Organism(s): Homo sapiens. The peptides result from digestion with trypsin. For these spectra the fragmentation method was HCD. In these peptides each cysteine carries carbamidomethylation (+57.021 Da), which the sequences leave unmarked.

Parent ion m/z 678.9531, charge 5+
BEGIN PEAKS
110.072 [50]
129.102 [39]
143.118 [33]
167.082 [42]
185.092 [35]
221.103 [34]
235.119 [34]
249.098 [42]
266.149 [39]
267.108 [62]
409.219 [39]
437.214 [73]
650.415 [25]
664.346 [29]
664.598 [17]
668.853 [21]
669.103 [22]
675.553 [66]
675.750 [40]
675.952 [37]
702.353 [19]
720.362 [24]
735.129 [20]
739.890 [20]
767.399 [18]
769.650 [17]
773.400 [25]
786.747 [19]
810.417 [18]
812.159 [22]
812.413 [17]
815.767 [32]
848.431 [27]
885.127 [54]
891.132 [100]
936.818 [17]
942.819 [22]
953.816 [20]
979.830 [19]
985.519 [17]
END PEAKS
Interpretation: AVEHPSVPESPEFVRVRSYESQMVIRPHK
Conf.: tentative, 60%
Competing matches: anything else (tentative, 40%)
Interpreted peaks:
m/z 650.415: y5
m/z 786.747: y19(3+)
m/z 815.767: y20(3+)
m/z 891.132: y22(3+)
m/z 985.519: y25(3+)
m/z 437.214: b4
m/z 720.362: b7
m/z 409.219: b8(2+)
m/z 129.102: y1-18
m/z 702.353: b7-18
m/z 143.118: a2
m/z 675.553: p-17(5+)
m/z 110.072: imm. H
m/z 675.750: p-17(5+) iso1
m/z 675.952: p-17(5+) iso2